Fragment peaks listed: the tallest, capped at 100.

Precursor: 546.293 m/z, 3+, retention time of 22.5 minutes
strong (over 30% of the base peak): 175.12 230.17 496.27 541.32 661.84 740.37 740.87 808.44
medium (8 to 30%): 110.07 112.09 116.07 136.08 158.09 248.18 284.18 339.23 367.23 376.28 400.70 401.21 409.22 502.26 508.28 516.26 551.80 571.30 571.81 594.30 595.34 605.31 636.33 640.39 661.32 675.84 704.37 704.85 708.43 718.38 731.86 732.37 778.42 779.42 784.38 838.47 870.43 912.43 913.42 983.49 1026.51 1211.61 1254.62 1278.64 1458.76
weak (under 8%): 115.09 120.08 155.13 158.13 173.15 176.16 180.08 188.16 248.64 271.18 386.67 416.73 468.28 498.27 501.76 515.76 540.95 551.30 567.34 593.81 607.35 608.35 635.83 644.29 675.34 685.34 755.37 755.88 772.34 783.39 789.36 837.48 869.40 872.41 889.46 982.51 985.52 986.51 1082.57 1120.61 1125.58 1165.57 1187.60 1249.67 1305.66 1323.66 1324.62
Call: (tmt)-HEVLEGNVGYLR and a sodium ion in place of a proton (+21.982 Da), position not fixed by the fragments
Confidence: 0.90
Other contenders: none close
Peak annotations: y1 (175.12) | whole tag (230.17) | b2 (496.27) | b1 (367.23) | imm H (110.07) | imm Y (136.08) | y7 (778.42) | b3 (595.34) | imm R-NH3 (112.09) | y1-NH3 (158.09) | y10^2+ (571.30) | b11^2+ 13C (732.37) | b11^2+ (731.86) | y6-NH3 (704.37) | y4 (508.28) | a1 (339.23) | y8-NH3 (912.43) | b4 (708.43) | b10^2+ (675.34) | b2^2+ (248.64) | b7^2+ (515.76) | a3 (567.34) | b9^2+ (593.81) | a2 (468.28) | y5 (607.35) | y11^2+ (635.83) | y2-NH3 (271.18)

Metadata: Sampled organism(s): Homo sapiens. Protein digestion was performed with trypsin. Fragment spectra were generated by HCD and measured on Orbitrap Exploris 480.